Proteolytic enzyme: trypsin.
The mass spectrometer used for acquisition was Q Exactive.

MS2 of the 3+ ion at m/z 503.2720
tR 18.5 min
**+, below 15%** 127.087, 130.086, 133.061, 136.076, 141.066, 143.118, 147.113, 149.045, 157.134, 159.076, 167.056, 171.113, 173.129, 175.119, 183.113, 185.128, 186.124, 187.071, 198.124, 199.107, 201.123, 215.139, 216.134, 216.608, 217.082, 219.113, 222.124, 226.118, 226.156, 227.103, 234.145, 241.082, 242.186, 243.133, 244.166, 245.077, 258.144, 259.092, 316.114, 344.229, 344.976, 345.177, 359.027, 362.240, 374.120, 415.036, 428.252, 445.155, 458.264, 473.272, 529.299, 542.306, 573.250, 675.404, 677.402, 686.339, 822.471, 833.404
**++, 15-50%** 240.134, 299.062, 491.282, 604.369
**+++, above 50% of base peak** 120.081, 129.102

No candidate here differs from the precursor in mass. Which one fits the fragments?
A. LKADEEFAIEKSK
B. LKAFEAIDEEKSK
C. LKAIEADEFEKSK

A

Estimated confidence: near certain
Annotated peaks: y1 147.113; y2 234.145; y3 362.240; y4 491.282; y5 604.369; y6 675.404; y7 822.471; b2 242.186; b4 428.252; b6 686.339; b7 833.404; y1-H2O 129.102; y1-NH3 130.086; y2-H2O 216.134; y3-H2O 344.229; y4-H2O 473.272; internal-ADE 316.114; internal-EKS 345.177; internal-DEE 374.120; internal-ADEE 445.155; internal-IEKS 458.264; Imm-F 120.081